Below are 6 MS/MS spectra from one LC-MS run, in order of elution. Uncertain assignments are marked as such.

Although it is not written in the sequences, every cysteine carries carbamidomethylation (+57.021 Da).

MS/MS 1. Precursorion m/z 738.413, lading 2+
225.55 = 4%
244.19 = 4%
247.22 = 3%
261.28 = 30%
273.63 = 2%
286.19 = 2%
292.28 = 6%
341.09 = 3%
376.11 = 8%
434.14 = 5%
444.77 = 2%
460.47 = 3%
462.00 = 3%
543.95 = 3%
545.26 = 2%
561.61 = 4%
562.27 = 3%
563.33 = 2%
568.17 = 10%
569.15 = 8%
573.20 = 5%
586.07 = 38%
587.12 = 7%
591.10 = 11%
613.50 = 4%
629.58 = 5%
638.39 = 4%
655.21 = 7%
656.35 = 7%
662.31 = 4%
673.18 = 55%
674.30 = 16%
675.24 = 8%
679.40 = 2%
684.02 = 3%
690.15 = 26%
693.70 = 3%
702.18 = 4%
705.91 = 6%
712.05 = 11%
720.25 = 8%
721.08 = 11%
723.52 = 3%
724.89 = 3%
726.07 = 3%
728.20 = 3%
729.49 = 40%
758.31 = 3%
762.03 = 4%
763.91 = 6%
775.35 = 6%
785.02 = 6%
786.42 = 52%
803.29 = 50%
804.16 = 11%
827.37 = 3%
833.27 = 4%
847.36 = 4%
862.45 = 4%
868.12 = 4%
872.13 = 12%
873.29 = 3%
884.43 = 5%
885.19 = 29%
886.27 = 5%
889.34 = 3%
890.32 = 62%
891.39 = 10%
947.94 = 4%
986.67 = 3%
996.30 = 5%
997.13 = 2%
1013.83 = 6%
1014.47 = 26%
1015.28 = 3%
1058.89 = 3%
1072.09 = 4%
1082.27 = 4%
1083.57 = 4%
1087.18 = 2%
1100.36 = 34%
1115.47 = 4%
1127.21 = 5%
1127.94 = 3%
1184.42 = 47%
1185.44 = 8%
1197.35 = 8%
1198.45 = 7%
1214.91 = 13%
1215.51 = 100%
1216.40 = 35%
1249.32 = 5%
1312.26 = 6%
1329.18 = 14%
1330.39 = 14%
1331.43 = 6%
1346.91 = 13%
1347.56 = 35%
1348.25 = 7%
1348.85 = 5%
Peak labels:
b11	1215.51
b8	890.32
y6	673.18
y7	786.42
b7	803.29
y11	1184.42
precursor-H2O++	729.49
y5	586.07
b11 isotope	1216.40
y12	1347.56
b10	1100.36
y2	261.28
y8	885.19
b6	690.15
y9	1014.47
y6 isotope	674.30
y12-NH3	1330.39
b8-H2O	872.13
b5	591.10
b7 isotope	804.16
y5-H2O	568.17
b8 isotope	891.39
b11-H2O	1197.35
y3	376.11
y11 isotope	1185.44
y5 isotope	587.12
y6-H2O	655.21
y12-NH3 isotope	1331.43
b5-H2O	573.20
y8 isotope	886.27
y9-H2O	996.30
b10-NH3	1083.57
y9 isotope	1015.28
b4	462.00
y9-H2O isotope	997.13
Sequences that fit:
  KYGLEVLSPIDNK | almost certain, 99%

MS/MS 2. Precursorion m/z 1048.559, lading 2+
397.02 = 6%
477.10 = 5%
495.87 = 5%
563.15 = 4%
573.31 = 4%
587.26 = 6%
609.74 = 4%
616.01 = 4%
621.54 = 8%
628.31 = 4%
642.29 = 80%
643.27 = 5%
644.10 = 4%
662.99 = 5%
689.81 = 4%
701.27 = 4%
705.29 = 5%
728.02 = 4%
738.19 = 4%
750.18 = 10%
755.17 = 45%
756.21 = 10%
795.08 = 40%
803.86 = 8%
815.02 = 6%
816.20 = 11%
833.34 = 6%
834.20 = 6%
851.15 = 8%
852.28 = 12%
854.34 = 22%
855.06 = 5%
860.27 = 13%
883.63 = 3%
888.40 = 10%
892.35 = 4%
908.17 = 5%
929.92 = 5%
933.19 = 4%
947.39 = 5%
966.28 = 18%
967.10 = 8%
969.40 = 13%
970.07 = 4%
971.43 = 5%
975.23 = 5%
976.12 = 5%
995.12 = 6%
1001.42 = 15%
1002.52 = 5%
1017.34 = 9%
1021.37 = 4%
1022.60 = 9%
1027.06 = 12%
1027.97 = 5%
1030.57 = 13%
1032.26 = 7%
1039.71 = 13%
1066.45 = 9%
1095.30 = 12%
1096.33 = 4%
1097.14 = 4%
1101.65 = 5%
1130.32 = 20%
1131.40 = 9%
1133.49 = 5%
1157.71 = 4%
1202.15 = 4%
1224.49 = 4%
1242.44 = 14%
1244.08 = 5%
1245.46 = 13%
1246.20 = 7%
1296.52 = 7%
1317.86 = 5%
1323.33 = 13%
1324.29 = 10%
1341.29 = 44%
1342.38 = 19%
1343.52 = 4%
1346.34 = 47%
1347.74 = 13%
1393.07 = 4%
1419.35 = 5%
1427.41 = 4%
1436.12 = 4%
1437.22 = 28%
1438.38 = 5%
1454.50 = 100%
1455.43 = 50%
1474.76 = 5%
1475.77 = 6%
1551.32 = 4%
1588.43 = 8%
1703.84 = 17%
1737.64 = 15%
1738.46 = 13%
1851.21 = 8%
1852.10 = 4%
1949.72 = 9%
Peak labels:
b13	1454.50
y6	642.29
b13 isotope	1455.43
y12	1346.34
y7	755.17
b12	1341.29
y14++	795.08
y8	854.34
y10	1130.32
b12 isotope	1342.38
b9	966.28
y15	1703.84
b16	1737.64
y9	1001.42
b11	1242.44
b16 isotope	1738.46
y17++	969.40
y11	1245.46
b12-H2O	1323.33
y15++	852.28
b10	1095.30
b12-H2O isotope	1324.29
y7 isotope	756.21
b7	750.18
b18	1949.72
y10 isotope	1131.40
b9 isotope	967.10
b11++	621.54
y14	1588.43
b8	851.15
b8-H2O	833.34
y13 isotope	1475.77
y13	1474.76
y6 isotope	643.27
y9 isotope	1002.52
b10 isotope	1096.33
Sequences that fit:
  ASYADNKTDEFVLPSVIVK | almost certain, 99%

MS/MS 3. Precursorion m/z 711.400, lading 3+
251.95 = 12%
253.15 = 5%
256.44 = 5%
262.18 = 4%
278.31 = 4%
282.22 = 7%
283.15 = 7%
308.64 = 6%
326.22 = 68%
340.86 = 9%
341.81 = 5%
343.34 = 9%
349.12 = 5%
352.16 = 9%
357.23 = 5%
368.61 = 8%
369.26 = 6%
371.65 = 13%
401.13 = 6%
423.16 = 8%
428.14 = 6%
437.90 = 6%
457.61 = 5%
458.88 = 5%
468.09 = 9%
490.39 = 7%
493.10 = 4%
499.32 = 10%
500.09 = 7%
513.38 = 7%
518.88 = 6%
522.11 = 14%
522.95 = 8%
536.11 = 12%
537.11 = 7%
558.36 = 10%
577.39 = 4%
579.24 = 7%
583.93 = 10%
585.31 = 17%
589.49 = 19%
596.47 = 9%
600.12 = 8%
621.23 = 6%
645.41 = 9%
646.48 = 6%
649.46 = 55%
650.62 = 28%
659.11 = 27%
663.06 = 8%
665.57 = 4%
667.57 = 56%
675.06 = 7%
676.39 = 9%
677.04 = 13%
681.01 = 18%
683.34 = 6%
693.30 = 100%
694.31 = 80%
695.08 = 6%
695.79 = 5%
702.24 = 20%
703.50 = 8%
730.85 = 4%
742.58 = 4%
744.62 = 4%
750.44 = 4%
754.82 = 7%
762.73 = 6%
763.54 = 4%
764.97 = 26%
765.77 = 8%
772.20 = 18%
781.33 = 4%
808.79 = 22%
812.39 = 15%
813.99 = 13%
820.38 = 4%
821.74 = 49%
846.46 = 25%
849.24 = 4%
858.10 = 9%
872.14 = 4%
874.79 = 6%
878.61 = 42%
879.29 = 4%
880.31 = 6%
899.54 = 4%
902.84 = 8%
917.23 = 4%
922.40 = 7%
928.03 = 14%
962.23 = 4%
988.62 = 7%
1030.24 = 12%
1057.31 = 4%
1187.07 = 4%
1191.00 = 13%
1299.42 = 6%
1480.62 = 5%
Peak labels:
y16++ or b17++	821.74
b18++	878.61
y6	702.24
y5	589.49
b10	988.62
b4-H2O	401.13
b9-H2O	899.54
Sequences that fit:
  LFSAADKAIASGANILVLSDR | highly likely, 95%

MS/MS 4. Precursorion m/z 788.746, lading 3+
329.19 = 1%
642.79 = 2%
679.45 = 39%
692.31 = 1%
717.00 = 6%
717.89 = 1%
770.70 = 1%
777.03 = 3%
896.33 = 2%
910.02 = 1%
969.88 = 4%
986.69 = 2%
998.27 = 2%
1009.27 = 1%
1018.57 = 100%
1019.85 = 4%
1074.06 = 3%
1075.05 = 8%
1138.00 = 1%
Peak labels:
y18++	1018.57
y18+++	679.45
y19++	1075.05
y17++	969.88
b19++	1074.06
b3	329.19
Sequences that fit:
  TNIPFM[+15.9949]FNVITHPIFVSGDAK | highly likely, 90%

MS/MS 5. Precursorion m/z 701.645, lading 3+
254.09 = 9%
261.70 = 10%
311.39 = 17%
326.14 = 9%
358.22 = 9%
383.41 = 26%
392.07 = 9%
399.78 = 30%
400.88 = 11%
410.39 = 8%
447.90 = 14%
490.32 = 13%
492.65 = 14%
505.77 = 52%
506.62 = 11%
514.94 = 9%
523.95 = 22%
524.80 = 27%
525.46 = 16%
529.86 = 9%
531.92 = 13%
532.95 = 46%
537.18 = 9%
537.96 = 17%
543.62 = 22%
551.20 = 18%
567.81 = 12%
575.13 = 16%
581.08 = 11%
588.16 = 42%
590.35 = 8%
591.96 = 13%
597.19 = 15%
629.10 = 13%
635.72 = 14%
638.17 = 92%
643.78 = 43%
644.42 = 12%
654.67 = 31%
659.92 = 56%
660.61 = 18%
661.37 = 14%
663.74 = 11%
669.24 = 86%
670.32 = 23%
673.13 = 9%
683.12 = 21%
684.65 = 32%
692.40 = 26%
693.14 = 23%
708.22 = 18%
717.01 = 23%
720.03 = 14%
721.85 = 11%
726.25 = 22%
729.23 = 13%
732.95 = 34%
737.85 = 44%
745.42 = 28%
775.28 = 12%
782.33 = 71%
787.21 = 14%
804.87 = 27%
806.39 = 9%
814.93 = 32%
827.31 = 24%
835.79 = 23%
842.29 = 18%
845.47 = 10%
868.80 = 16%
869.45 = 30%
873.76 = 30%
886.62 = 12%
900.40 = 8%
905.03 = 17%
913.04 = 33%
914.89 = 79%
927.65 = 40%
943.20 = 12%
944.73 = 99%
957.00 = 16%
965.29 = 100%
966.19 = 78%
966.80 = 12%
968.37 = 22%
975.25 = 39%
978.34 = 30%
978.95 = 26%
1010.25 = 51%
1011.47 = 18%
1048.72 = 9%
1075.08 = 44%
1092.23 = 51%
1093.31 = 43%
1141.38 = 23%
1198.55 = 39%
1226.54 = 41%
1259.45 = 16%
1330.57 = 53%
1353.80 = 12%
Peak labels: nothing assigned
Sequences that fit: unassigned

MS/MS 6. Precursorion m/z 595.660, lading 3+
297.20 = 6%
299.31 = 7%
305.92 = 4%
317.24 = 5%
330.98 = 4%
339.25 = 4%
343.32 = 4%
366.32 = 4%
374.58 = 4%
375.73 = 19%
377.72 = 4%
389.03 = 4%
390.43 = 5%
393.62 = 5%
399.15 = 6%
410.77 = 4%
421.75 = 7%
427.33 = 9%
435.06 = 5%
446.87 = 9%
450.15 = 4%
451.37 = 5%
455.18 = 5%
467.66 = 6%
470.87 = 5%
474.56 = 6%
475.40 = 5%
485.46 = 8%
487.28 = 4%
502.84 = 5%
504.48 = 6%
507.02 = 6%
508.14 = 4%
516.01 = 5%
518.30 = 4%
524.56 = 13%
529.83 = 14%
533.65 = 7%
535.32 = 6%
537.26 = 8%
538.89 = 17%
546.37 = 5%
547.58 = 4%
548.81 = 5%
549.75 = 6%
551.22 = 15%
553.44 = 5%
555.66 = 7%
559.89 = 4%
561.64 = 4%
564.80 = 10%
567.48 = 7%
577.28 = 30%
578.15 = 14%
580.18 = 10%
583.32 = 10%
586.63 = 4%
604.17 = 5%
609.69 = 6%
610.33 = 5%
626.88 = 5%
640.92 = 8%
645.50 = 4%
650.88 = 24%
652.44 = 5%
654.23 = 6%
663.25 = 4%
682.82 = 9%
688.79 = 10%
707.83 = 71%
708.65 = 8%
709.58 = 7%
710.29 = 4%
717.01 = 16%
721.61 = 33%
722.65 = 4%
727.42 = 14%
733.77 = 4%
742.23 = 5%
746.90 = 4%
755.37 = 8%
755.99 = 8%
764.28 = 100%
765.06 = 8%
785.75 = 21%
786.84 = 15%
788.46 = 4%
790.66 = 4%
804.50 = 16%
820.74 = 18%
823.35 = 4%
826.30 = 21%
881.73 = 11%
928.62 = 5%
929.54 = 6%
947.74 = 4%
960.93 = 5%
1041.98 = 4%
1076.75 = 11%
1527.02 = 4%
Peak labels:
y13++	764.28
y12++	707.83
y10-H2O++	577.28
y11++	650.88
y14++	820.74
b10++	538.89
b7	727.42
y9++ or b10-H2O++	529.83
b10	1076.75
b5	485.46
y13-H2O++	755.37
y5	610.33
b12++	645.50
Sequences that fit:
  SGLLNEILHVVNTM[+15.9949]TK | almost certain, 99%

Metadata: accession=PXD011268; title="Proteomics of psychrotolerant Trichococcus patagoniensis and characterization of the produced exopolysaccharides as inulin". The sample derives from Trichococcus patagoniensis. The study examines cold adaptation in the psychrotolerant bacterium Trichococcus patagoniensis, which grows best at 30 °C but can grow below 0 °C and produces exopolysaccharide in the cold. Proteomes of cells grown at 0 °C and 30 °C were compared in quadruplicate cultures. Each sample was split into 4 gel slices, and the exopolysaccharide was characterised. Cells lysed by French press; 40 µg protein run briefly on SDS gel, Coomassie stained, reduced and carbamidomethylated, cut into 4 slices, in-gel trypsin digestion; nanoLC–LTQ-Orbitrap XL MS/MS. Enzymatic digestion was performed using trypsin. Note that fragmentation was by CID. Low-resolution MS/MS; allow 0.5 m/z on fragment masses.